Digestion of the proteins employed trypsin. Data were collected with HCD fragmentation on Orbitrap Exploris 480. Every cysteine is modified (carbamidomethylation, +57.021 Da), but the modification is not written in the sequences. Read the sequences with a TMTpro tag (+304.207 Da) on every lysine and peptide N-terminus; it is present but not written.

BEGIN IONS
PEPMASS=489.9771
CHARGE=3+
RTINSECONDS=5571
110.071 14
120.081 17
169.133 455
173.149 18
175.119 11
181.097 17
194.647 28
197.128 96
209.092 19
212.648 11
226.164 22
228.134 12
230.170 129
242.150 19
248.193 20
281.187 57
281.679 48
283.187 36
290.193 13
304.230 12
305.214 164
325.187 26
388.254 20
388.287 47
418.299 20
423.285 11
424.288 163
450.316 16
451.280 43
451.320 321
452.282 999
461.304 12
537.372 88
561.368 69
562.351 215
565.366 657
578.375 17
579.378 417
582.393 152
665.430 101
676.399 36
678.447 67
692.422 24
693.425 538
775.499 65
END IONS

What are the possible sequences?
FLQPVQK - 99%

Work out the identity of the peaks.
452.282 is b1 | 565.366 is b2 | 693.425 is b3 | 169.133 is int PV-28 | 579.378 is y2 | 451.320 is y1 | 562.351 is y2-17 | 305.214 is intact tag | 424.288 is a1 | 665.430 is a3 | 197.128 is int PV | 537.372 is a2 | 561.368 is y2-18 | 678.447 is y3 | 775.499 is y4 | 281.679 is y2-17^2 | 676.399 is b3-17 | 325.187 is int QPV | 226.164 is y1^2 | 388.254 is y4^2 | 242.150 is int LQ | 120.081 is imm F | 290.193 is y2^2 | 228.134 is int VQ

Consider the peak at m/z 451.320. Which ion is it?
m/z 451.320 is identified as y1, representing the last residue (K), charge 1+.

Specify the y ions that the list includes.
y1, y2, y3 and y4.

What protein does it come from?
Protein transport protein Sec23A (SEC23A, Q15436), residues 229 to 235.